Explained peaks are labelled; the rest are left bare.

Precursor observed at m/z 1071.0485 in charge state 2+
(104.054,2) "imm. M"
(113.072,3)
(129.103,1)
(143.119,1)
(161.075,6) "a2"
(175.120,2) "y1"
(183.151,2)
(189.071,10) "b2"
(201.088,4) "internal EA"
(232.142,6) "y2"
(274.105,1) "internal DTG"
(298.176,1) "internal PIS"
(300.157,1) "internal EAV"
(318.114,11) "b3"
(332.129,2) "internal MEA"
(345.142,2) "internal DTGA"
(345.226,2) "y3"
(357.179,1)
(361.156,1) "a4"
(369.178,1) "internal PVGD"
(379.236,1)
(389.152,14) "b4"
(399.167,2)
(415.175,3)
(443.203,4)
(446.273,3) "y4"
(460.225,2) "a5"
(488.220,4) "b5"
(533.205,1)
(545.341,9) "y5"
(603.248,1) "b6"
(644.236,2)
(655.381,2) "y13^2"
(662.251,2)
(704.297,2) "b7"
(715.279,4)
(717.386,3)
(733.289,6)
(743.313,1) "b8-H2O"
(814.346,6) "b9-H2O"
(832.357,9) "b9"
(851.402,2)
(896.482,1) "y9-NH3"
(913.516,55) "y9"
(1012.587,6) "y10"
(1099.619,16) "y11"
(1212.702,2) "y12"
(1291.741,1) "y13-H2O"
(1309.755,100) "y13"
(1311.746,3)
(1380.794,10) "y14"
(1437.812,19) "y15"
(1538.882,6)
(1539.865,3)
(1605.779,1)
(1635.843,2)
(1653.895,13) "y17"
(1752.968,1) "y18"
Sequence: GMEAVDTGAPISVPVGDVTLGR (confidence 99%)
Modifications: none
Chemical formula: C91H153N25O32S
Calculated mass: 2140.0834 Da
Matched intensity: 86%
Bond coverage: 17 of 21
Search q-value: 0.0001
Protein match: ATP synthase subunit beta (atpD, P37809)
Species: Bacillus subtilis
Neutral mass: 2140.082 Da

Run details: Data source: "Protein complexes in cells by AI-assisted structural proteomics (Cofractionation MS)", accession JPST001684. Sample species: Bacillus subtilis subsp. subtilis str. 168. Sample details: strain: 168. Proteins were cut into peptides with trypsin. MS/MS acquired on Q Exactive.